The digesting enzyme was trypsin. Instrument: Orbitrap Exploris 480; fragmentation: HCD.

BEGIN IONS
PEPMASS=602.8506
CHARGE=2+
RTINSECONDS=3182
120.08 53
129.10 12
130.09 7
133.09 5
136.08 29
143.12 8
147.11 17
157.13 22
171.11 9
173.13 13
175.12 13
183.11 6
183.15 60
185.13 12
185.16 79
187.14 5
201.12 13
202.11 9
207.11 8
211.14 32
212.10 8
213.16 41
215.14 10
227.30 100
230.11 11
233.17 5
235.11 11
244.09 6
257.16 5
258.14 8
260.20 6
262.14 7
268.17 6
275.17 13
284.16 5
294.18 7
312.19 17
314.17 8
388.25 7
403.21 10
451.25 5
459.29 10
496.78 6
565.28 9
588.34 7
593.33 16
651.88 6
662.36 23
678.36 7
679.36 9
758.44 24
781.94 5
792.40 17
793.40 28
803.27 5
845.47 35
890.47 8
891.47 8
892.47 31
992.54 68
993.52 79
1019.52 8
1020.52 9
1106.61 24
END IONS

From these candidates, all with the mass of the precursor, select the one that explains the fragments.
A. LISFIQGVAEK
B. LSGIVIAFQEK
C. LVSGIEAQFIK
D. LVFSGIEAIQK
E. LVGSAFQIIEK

D, i.e. LVFSGIEAIQK. The counts of b and y ions that match are 1 for A, 3 for B, 5 for C, 10 for D and 4 for E.

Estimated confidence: 99%
Labelled peaks: 120.08 imm. F, 129.10 y1-H2O, 130.09 y1-NH3, 147.11 y1, 185.16 a2, 213.16 b2, 257.16 y2-H2O, 258.14 y2-NH3, 275.17 y2, 314.17 int IEA, 388.25 y3, 459.29 y4, 496.78 y9^2, 588.34 y5, 758.44 y7, 845.47 y8, 992.54 y9